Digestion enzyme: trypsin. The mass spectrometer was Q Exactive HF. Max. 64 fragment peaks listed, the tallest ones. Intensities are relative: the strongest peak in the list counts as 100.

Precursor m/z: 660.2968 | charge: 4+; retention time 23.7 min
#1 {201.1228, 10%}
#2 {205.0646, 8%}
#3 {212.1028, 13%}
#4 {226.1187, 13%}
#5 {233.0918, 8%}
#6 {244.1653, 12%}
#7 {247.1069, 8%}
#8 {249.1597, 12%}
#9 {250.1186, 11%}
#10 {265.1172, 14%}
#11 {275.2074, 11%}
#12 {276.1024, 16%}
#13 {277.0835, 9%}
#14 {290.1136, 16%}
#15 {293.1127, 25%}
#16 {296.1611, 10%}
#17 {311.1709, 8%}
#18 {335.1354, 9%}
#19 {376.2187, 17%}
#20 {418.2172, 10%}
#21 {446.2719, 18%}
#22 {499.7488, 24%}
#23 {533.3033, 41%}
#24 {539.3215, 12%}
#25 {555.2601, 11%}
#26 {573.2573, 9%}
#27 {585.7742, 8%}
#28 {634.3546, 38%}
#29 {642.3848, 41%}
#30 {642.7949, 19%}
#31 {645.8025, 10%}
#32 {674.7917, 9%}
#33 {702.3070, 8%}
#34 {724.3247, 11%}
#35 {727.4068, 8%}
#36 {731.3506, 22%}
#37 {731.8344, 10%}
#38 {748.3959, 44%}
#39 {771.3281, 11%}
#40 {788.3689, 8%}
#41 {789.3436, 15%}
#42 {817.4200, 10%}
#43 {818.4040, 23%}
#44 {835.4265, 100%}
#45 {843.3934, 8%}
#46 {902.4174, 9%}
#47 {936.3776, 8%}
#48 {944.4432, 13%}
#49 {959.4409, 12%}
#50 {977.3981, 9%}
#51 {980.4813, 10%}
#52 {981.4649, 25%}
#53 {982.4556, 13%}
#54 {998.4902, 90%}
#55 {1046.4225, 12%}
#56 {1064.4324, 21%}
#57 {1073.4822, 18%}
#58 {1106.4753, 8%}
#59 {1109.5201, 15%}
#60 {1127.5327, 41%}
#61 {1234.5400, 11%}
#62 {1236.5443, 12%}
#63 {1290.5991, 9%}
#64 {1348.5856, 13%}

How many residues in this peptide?
It has 24 residues.

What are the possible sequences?
  AGM(ox)ETARDESLGNYEYSNTSGNKK, 0.99

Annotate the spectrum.
| m/z | ion |
|---|---|
| 835.4265 | y8 |
| 998.4902 | y9 |
| 748.3959 | y7 |
| 533.3033 | y5 |
| 1127.5327 | y10 |
| 634.3546 | y6 |
| 293.1127 | YE internal |
| 981.4649 | y9-NH3 |
| 499.7488 | y9++ |
| 818.4040 | y8-NH3 |
| 1064.4324 | b10 |
| 446.2719 | y4 |
| 276.1024 | b3 |
| 1109.5201 | y10-H2O |
| 265.1172 | YE-CO internal |
| 212.1028 | b3-CH4SO |
| 1348.5856 | b13 |
| 1046.4225 | b10-H2O |
| 275.2074 | y2 |
| 555.2601 | y10-H2O++ |
| 1234.5400 | b12 |
| 817.4200 | y8-H2O |
| 418.2172 | y8++ |
| 645.8025 | y11++ |
| 980.4813 | y9-H2O |
| 201.1228 | SL internal |
| 977.3981 | b9 |
| 674.7917 | b13++ |
| 335.1354 | GNY internal |
| 277.0835 | M(ox)E internal |
| 1290.5991 | y11 |
| 205.0646 | GM(ox) internal |
| 788.3689 | y21+++ |

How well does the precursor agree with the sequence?
That is an error of -1.2 ppm, since the calculated m/z is 660.2976.

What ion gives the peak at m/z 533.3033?
The identity of the m/z 533.3033 peak is y5: the last 5 residues (SGNKK), charge 1+.

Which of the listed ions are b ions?
b3, b9, b10, b12 and b13.